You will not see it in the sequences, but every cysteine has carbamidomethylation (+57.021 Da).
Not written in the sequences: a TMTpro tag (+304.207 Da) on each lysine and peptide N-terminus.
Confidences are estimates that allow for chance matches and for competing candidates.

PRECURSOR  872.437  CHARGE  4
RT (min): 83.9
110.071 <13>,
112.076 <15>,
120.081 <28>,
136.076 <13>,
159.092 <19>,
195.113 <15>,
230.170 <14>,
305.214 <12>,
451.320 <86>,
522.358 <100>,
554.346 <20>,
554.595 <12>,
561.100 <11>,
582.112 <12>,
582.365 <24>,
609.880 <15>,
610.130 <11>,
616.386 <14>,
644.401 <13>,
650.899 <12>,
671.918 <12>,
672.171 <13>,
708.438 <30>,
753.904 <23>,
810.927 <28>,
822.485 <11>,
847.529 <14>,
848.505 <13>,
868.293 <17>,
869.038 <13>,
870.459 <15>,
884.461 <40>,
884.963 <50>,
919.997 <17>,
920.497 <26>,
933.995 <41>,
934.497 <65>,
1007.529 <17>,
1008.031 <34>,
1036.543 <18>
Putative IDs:
1. SGPFGQIFRPDNFVFGQS(+79.97)GAGNNWAK: 90%
PTMs: phosphorylation on S18
Molecular formula: C144[13C]14H231N38[15N]4O45P
Observed mass: 3485.719 Da
Residues whose order the peaks leave open: S1-D11, G16-N22
Explained peaks:
mz,ion
120.081,imm(F)
159.092,imm(W)
305.214,intact tag
451.320,y1
522.358,y2
708.438,y3
753.904,b11(2+)
810.927,b12(2+)
822.485,y4
884.461,b13(2+)
884.963,y14-H3PO4(2+)
933.995,b14(2+)
934.497,b14(2+) isotope
1007.529,b15(2+)
1008.031,b15(2+) isotope

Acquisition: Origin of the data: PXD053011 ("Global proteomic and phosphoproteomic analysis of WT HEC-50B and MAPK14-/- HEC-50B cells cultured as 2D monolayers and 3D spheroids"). Species: Homo sapiens. CSK lysis, reduction/alkylation, LysC/trypsin digestion, TMTpro 16plex labelling, pooling, high pH reversed-phase fractionation, Fe-NTA phosphopeptide enrichment; nanoLC on Aurora C18, 100 min gradient, Orbitrap Exploris 480 turboTMTpro, HCD. Recorded for this sample: strain: HEC-50B; material: cells; time: 12 days culture; extract: phosphopeptides (Fe-NTA enrichment); mixed conditions: wild type and MAPK14 knockout, 2D monolayer and 3D spheroid; fraction: 3. Enzymatic digestion was performed using trypsin. MS2 spectra: HCD, acquired on Orbitrap Exploris 480.